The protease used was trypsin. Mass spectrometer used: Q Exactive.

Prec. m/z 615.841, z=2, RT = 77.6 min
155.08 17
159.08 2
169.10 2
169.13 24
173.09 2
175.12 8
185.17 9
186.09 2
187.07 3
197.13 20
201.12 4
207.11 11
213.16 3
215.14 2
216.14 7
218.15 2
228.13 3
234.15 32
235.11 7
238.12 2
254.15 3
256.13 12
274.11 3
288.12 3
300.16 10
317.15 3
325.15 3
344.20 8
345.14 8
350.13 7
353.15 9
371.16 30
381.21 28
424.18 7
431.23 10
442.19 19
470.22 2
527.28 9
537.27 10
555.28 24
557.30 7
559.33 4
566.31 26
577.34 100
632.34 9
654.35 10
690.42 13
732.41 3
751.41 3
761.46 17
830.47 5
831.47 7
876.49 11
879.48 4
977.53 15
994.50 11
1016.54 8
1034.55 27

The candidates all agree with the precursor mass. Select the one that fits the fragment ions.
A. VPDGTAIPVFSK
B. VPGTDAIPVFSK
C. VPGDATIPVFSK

B, peptide VPGTDAIPVFSK.

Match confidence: 99%
Labelled peaks: y5 577.34, y2 234.15, internal-PGTD 371.16, y3 381.21, y10 1034.55, y11^2+ 566.31, internal-PGTDAI 555.28, a2 169.13, b2 197.13, internal-PGTDA 442.19, internal-PG 155.08, y7 761.46, y9 977.53, y6 690.42, internal-PGT 256.13, y8 876.49, internal-FS-CO 207.11, internal-DAI 300.16, internal-PVFS 431.23, b7 654.35, y10-H2O 1016.54, internal-PVF 344.20, internal-GTDA 345.14, y11-H2O^2+ 557.30, internal-FS 235.11, y2-H2O 216.14, y5-H2O 559.33, internal-TDA 288.12, b3 254.15, internal-GTD 274.11, internal-DA 187.07, b8 751.41, b5 470.22, internal-PGT-H2O 238.12, internal-GT 159.08